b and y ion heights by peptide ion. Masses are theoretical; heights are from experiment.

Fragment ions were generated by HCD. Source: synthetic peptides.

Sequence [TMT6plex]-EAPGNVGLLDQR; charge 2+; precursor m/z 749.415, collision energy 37
    m=175.1190 i=120 [y(1)]
    m=303.1775 i=1000 [y(2)]
    m=359.2128 i=380 [b(1)]
    m=418.2045 i=20 [y(3)]
    m=430.2499 i=280 [b(2)]
    m=527.3027 i=10 [b(3)]
    m=531.2885 i=10 [y(4)]
    m=584.3242 i=30 [b(4)]
    m=698.3671 i=140 [b(5)]
    m=701.3940 i=40 [y(6)]
    m=797.4355 i=50 [b(6)]
    m=800.4625 i=20 [y(7)]
    m=854.4570 i=110 [b(7)]
    m=914.5054 i=10 [y(8)]
    m=967.5410 i=60 [b(8)]
    m=971.5269 i=30 [y(9)]
    m=1068.5796 i=140 [y(10)]
    m=1080.6251 i=20 [b(9)]
    m=1139.6167 i=80 [y(11)]
    m=1195.6520 i=90 [b(10)]

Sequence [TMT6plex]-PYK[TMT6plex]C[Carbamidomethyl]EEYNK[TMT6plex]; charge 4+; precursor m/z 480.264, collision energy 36
    m=327.1946 i=250 [y(3)^2+]
    m=376.2757 i=770 [y(1)]
    m=424.2757 i=840 [b(3)^2+]
    m=490.3187 i=1000 [y(2)]
    m=504.2910 i=200 [b(4)^2+]
    m=568.8124 i=410 [b(5)^2+]
    m=633.3337 i=600 [b(6)^2+]
    m=653.3820 i=500 [y(3)]
    m=714.8815 i=120 [y(7)^2+]
    m=782.4246 i=160 [y(4)]
    m=911.4672 i=60 [y(5)]
    m=1071.4978 i=30 [y(6)]

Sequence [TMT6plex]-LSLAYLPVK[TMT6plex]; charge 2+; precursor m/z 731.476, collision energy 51
    m=343.2543 i=590 [b(1)]
    m=376.2757 i=420 [y(1)]
    m=430.2863 i=1000 [b(2)]
    m=475.3441 i=110 [y(2)]
    m=543.3704 i=740 [b(3)]
    m=572.3969 i=280 [y(3)]
    m=614.4075 i=680 [b(4)]
    m=685.4810 i=30 [y(4)]
    m=777.4708 i=110 [b(5)]

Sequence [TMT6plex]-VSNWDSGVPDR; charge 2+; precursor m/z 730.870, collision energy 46
    m=175.1190 i=1000 [y(1)]
    m=290.1459 i=30 [y(2)]
    m=329.2386 i=280 [b(1)]
    m=387.1987 i=250 [y(3)]
    m=416.2707 i=200 [b(2)]
    m=486.2671 i=30 [y(4)]
    m=530.3136 i=300 [b(3)]
    m=543.2885 i=60 [y(5)]
    m=630.3206 i=410 [y(6)]
    m=716.3929 i=50 [b(4)]
    m=745.3475 i=30 [y(7)]
    m=831.4199 i=230 [b(5)]
    m=918.4518 i=80 [b(6)]
    m=931.4268 i=20 [y(8)]
    m=975.4733 i=80 [b(7)]
    m=1132.5018 i=30 [y(10)]
    m=1286.6215 i=10 [b(10)]

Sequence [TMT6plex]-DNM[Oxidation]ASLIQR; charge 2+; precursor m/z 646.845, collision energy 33
    m=175.1190 i=1000 [y(1)]
    m=303.1775 i=140 [y(2)]
    m=345.1971 i=640 [b(1)]
    m=416.2616 i=90 [y(3)]
    m=459.2401 i=230 [b(2)]
    m=529.3456 i=120 [y(4)]
    m=616.3777 i=190 [y(5)]
    m=677.3126 i=60 [b(4)]
    m=687.4148 i=280 [y(6)]
    m=764.3446 i=150 [b(5)]
    m=877.4287 i=320 [b(6)]
    m=948.4931 i=90 [y(8)]
    m=990.5128 i=140 [b(7)]
    m=1118.5713 i=100 [b(8)]

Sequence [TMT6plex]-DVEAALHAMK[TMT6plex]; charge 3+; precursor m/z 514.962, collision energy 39
    m=345.1971 i=100 [b(1)]
    m=358.2097 i=330 [y(4)^2+]
    m=376.2757 i=320 [y(1)]
    m=414.7518 i=20 [y(5)^2+]
    m=444.2656 i=90 [b(2)]
    m=483.2663 i=110 [b(7)^2+]
    m=507.3162 i=620 [y(2)]
    m=518.7849 i=40 [b(8)^2+]
    m=573.3082 i=280 [b(3)]
    m=578.3533 i=900 [y(3)]
    m=644.3453 i=530 [b(4)]
    m=715.3824 i=1000 [b(5)]
    m=828.4664 i=440 [b(6)]

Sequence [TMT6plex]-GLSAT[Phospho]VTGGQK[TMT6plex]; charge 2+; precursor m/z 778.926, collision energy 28
    m=287.1917 i=190 [b(1)]
    m=376.2757 i=710 [y(1)]
    m=400.2757 i=420 [b(2)]
    m=487.3078 i=270 [b(3)]
    m=504.3343 i=130 [y(2)]
    m=558.3448 i=470 [b(4)]
    m=561.3558 i=190 [y(3)]
    m=618.3773 i=480 [y(4)]
    m=719.4249 i=900 [y(5)]
    m=818.4933 i=1000 [y(6)]
    m=838.4273 i=100 [b(6)]
    m=1157.5765 i=70 [y(9)]

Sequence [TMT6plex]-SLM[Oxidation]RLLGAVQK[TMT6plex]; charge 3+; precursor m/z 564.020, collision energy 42
    m=252.6708 i=60 [y(2)^2+]
    m=302.2050 i=40 [y(3)^2+]
    m=317.2022 i=290 [b(1)]
    m=367.2151 i=100 [b(4)^2+]
    m=376.2757 i=800 [y(1)]
    m=430.2863 i=430 [b(2)]
    m=504.3343 i=1000 [y(2)]
    m=508.8098 i=20 [b(7)^2+]
    m=544.3284 i=40 [b(8)^2+]
    m=557.3689 i=170 [y(8)^2+]
    m=577.3217 i=50 [b(3)]
    m=603.4027 i=440 [y(3)]
    m=674.4398 i=170 [y(4)]
    m=731.4613 i=620 [y(5)]
    m=844.5453 i=190 [y(6)]
    m=957.6295 i=90 [y(7)]

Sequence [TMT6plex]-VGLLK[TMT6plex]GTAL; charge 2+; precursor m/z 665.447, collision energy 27
    m=329.2386 i=520 [b(1)]
    m=386.2601 i=100 [b(2)]
    m=485.3467 i=380 [b(5)^2+]
    m=499.3441 i=130 [b(3)]
    m=513.8574 i=110 [b(6)^2+]
    m=564.3813 i=620 [b(7)^2+]
    m=599.8998 i=1000 [b(8)^2+]
    m=612.4282 i=150 [b(4)]
    m=718.4661 i=130 [y(5)]
    m=831.5501 i=100 [y(6)]
    m=944.6342 i=30 [y(7)]
    m=1001.6556 i=260 [y(8)]

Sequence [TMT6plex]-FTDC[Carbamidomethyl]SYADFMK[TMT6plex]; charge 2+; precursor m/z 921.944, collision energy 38
    m=376.2757 i=740 [y(1)]
    m=377.2386 i=520 [b(1)]
    m=478.2863 i=240 [b(2)]
    m=507.3162 i=320 [y(2)]
    m=593.3132 i=450 [b(3)]
    m=654.3846 i=1000 [y(3)]
    m=753.3439 i=220 [b(4)]
    m=769.4116 i=210 [y(4)]
    m=1003.4393 i=220 [b(6)]
    m=1074.4763 i=110 [b(7)]
    m=1090.5441 i=130 [y(7)]
    m=1189.5033 i=530 [b(8)]
    m=1336.5718 i=110 [b(9)]
    m=1365.6017 i=70 [y(9)]
    m=1466.6493 i=110 [y(10)]
    m=1467.6122 i=90 [b(10)]

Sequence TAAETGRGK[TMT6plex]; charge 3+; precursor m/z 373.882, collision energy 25
    m=173.0921 i=120 [b(2)]
    m=244.1292 i=10 [b(3)]
    m=323.7135 i=20 [y(4)^2+]
    m=374.2374 i=130 [y(5)^2+]
    m=433.2972 i=10 [y(2)]
    m=438.7587 i=170 [y(6)^2+]
    m=474.2772 i=1000 [y(7)^2+]
    m=509.7958 i=300 [y(8)^2+]

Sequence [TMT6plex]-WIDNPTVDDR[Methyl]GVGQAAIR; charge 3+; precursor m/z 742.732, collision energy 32
    m=175.1190 i=220 [y(1)]
    m=416.2495 i=130 [b(1)]
    m=430.2773 i=10 [y(4)]
    m=471.2856 i=400 [y(9)^2+]
    m=528.7991 i=1000 [y(10)^2+]
    m=586.3126 i=20 [y(11)^2+]
    m=615.3573 i=60 [y(6)]
    m=644.3605 i=270 [b(3)]
    m=714.4257 i=20 [y(7)]
    m=728.3751 i=100 [b(10)^2+]
    m=734.8970 i=80 [y(14)^2+]
    m=758.4034 i=140 [b(4)]
    m=771.4471 i=100 [y(8)]
    m=791.9185 i=310 [y(15)^2+]
    m=806.4200 i=20 [b(12)^2+]
    m=834.9308 i=20 [b(13)^2+]
    m=849.4319 i=60 [y(16)^2+]
    m=898.9601 i=30 [b(14)^2+]
    m=905.9739 i=80 [y(17)^2+]
    m=934.4786 i=40 [b(15)^2+]
    m=956.5039 i=40 [b(6)]
    m=969.9972 i=90 [b(16)^2+]
    m=1026.5392 i=70 [b(17)^2+]
    m=1055.5723 i=10 [b(7)]
    m=1056.5908 i=10 [y(10)]
    m=1170.5992 i=150 [b(8)]
    m=1171.6178 i=80 [y(11)]
    m=1285.6262 i=40 [b(9)]